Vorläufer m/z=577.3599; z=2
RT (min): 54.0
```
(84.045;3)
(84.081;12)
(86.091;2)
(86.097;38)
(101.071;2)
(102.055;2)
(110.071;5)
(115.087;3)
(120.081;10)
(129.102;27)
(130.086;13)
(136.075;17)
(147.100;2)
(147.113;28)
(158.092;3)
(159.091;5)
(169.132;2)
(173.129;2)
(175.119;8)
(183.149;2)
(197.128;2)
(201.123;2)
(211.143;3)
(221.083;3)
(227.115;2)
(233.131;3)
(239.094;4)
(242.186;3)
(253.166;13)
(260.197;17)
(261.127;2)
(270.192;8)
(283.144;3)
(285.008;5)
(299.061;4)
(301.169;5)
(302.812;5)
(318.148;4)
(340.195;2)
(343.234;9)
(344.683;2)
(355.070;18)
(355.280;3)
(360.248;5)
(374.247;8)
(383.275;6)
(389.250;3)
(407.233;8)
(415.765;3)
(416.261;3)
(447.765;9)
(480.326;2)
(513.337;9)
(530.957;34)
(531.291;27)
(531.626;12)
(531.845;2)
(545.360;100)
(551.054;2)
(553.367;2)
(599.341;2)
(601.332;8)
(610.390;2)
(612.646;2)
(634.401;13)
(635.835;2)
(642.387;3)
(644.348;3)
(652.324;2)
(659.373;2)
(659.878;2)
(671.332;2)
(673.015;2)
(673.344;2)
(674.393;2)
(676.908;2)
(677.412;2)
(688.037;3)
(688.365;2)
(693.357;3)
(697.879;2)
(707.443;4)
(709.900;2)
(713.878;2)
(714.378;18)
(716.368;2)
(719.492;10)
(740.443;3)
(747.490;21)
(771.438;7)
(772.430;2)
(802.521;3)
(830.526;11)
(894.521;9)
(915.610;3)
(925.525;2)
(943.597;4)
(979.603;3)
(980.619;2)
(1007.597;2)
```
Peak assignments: 545.360: p-CH4SO²⁺, 86.097: immonium L/I, 147.113: y1, 129.102: y1-H2O, 747.490: b7, 260.197: y2, 130.086: y1-NH3, 253.166: b2-NH3, 634.401: b6, 84.081: immonium K-NH3, 830.526: b8-CH4SO, 719.492: a7, 513.337: y5-CH4SO, 447.765: b8²⁺, 343.234: y3-CH4SO, 894.521: b8, 374.247: b7²⁺, 270.192: b2, 407.233: y3, 771.438: y7, 383.275: b3, 707.443: y7-CH4SO, 318.148: internal GIM[+15.9949], 242.186: y2-H2O, 355.280: a3, 480.326: b4, 674.393: y6, 1007.597: b9, 610.390: y6-CH4SO
Assignment: IRLPPGIM[+15.9949]IK
Chance of being right: 0.99
Mass error: -0.0 ppm | Share of listed intensity explained: 56% | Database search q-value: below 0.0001 | Taxon: Mus musculus | Precursor neutral mass: 1152.705 Da

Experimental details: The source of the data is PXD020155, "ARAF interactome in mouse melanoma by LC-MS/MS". The specimen is from Mus musculus. NP40 lysis; anti-ARAF immunoprecipitation with protein-A magnetic beads; on-bead trypsin/LysC digestion; C18 StageTip desalting; nanoLC on a 50 cm C18 column; Q Exactive HF-X, data-dependent top-20 HCD, label-free. Sample conditions: strain: NRAS-mutated mouse melanoma cells; material: cultured melanoma cells; medium: HAM F-12 with 10% fetal bovine serum; extract: anti-ARAF immunoprecipitation, on-bead tryptic digest. The digestion used trypsin. The peptide ions were fragmented by HCD; the mass spectrometer was Q Exactive HF-X.